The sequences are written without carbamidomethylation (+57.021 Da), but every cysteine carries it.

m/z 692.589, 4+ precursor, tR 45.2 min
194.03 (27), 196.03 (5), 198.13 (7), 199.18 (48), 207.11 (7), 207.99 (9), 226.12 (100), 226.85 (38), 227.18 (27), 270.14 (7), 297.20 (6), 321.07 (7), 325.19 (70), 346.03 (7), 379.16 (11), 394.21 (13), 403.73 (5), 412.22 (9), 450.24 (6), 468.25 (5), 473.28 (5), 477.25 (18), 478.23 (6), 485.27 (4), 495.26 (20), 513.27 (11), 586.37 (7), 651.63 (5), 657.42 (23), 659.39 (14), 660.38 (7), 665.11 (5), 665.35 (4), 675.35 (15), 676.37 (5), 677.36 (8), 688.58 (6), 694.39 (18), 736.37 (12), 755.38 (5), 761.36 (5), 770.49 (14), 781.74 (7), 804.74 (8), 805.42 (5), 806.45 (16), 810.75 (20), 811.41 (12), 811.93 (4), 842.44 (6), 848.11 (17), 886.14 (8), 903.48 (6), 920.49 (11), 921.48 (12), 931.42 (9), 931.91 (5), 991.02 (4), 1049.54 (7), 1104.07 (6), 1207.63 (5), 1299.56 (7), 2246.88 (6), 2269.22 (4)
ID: CCKLPESERLPCSENHLALALNR
Certainty: 60%
Alternatives: anything else - 40%
Measured neutral mass: 2766.327 Da
What each peak is: y7 = 770.49, y5 = 586.37, b2 = 321.07, y4 = 473.28

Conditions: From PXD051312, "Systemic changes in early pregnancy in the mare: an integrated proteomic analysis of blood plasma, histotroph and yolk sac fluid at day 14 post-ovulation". The sample analysed here came from Equus caballus. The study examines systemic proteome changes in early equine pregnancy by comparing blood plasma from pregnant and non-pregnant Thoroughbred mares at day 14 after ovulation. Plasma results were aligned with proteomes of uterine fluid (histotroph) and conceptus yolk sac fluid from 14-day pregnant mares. Experimental condition: health: non-pregnant; time: day 14 post-ovulation. Proteolysis was carried out with trypsin. Fragmented by HCD.